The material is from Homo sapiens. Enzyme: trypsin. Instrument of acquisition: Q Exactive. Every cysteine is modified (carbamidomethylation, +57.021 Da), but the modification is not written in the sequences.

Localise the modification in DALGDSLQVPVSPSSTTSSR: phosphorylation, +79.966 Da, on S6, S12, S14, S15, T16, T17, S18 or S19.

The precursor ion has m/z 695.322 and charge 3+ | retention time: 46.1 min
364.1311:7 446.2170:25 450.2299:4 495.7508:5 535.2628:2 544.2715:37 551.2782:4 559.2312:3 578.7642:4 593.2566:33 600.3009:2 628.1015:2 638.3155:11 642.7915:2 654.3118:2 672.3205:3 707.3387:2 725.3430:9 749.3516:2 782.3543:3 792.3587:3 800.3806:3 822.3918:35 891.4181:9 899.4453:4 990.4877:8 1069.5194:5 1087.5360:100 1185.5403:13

Modification at S12 explains y7 at 725.3430 and y8 at 822.3918; modification at S14 does not. The site that agrees with y6 at 638.3155, y7 at 725.3430 and y8 at 822.3918 is S12 and not S15. Localization to S12 is in line with y6 at 638.3155, y7 at 725.3430 and y8 at 822.3918; localization to T16 is not. Answer: S12 (DALGDSLQVPVS(ph)PSSTTSSR).

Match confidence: 99%
Fragment matches: y4 (450.2299), y5 +T (551.2782), y6 +S (638.3155), y7 +S (725.3430), y8 +P (822.3918), y11++ +PVS(ph) (593.2566), y12++ +V (642.7915), b6 (559.2312), b7 +L (672.3205), b8 +Q (800.3806), b9 +V (899.4453), y7-H2O (707.3387), y9-H3PO4 (891.4181), y9-H3PO4++ (446.2170), y10-H3PO4 (990.4877), y10-H3PO4++ (495.7508), y11-H3PO4 (1087.5360), y11-H3PO4++ (544.2715), b7-H2O (654.3118), b8-H2O (782.3543)